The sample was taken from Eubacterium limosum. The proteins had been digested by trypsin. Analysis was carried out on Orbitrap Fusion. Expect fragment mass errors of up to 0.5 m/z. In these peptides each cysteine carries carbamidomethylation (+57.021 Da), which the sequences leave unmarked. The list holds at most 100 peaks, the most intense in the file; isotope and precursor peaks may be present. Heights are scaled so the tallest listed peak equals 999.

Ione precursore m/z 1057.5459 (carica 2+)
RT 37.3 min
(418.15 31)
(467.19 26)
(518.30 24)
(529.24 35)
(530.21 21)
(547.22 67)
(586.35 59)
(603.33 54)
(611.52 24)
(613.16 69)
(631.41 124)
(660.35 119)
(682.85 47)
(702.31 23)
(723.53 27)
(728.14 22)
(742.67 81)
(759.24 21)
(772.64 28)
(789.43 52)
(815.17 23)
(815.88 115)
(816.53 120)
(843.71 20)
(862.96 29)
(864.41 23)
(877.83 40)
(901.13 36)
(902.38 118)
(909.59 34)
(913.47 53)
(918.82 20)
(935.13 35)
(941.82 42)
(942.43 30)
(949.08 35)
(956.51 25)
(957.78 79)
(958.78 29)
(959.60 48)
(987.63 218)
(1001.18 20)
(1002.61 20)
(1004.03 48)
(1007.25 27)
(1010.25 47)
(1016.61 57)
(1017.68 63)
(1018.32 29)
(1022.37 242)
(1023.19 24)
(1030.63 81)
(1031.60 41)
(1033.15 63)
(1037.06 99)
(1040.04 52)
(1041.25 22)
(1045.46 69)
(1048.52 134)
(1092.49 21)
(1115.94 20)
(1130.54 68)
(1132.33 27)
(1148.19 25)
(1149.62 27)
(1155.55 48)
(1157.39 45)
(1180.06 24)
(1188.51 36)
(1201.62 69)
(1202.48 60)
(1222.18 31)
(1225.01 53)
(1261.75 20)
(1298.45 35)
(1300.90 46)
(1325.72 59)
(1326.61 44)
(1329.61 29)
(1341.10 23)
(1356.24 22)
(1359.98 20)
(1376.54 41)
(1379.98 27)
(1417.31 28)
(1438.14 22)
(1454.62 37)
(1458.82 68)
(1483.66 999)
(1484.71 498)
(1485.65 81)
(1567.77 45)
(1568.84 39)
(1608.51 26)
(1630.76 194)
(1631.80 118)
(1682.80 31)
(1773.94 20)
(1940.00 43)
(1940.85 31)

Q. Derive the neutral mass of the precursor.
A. 2113.077 Da, calculated as (m/z − 1.00728) × 2.

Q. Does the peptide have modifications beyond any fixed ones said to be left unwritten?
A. No reportable modification.

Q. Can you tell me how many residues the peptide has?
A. Residues: 19.

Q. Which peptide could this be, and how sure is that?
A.
1. AELGLFPGQALDLEIEQDR: secure

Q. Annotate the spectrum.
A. y3 = 418.15; y4-H2O = 529.24; y4 = 547.22; a6 = 603.33; b6 = 631.41; y5 = 660.35; y13²⁺ = 742.67; y6 = 789.43; y14²⁺ = 815.88; y7 = 902.38; b9 = 913.47; a10 = 956.51; y18²⁺ = 1022.37; prec-H2O²⁺ = 1048.52; y9 = 1130.54; y10 = 1201.62; y10 13C = 1202.48; b13 = 1325.72; b13 13C = 1326.61; y11 = 1329.61; y13 = 1483.66; y13 13C = 1484.71; b15 = 1567.77; b15 13C = 1568.84; y14 = 1630.76; y14 13C = 1631.80; b18 = 1940.00; b18 13C = 1940.85

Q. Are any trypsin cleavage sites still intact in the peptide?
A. It has none.